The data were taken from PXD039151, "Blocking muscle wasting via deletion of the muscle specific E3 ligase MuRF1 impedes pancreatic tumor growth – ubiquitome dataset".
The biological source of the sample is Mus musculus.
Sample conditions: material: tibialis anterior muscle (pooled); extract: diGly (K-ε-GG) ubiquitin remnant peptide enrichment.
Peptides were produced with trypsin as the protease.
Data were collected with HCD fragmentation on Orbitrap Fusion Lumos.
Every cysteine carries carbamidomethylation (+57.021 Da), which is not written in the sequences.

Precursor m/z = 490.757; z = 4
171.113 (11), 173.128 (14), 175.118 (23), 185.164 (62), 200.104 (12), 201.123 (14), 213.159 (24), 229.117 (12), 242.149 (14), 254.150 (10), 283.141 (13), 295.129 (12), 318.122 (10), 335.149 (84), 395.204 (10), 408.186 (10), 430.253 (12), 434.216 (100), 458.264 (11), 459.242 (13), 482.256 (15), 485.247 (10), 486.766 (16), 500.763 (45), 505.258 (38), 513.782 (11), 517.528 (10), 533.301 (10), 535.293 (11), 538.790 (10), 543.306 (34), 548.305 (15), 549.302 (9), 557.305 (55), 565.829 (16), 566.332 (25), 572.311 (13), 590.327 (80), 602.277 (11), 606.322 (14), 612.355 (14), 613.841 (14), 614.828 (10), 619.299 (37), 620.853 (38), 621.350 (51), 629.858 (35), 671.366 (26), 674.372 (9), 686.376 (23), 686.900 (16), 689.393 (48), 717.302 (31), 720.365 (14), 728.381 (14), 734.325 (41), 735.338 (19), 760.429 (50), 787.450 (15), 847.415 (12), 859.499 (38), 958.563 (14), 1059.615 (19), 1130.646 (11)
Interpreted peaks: 175.118 is y1 +R, 335.149 is y2 +C, 434.216 is y3 +V, 505.258 is y4 +A, 619.299 is y5 +N, 734.325 is y6 +D, 847.415 is y7 +L, 395.204 is b3 +KEH, 500.763 is b9²⁺, 557.305 is b10²⁺ +I, 613.841 is b11²⁺ +L, 671.366 is b12²⁺ +D, 728.381 is b13²⁺ +N, 318.122 is y2-NH3, 602.277 is y5-NH3, 717.302 is y6-NH3, 548.305 is b10-H2O²⁺
Candidate: KEHGGKYTVILDNAVCR
Confidence: 0.99
PTMs: only the fixed ones
Formula: C84H138N26O26S
Bond coverage: 9 of 16
Precursor neutral mass: 1958.999 Da
Residues the ladder does not order: K1-H3, G4-V9
Probably co-isolated: VLQATVVAVGSGGKGK (3+), giving 213.159 is b2, 533.301 is y6, 590.327 is y7, 689.393 is y8, 760.429 is y9, 859.499 is y10, 958.563 is y11, 1059.615 is y12, 1130.646 is y13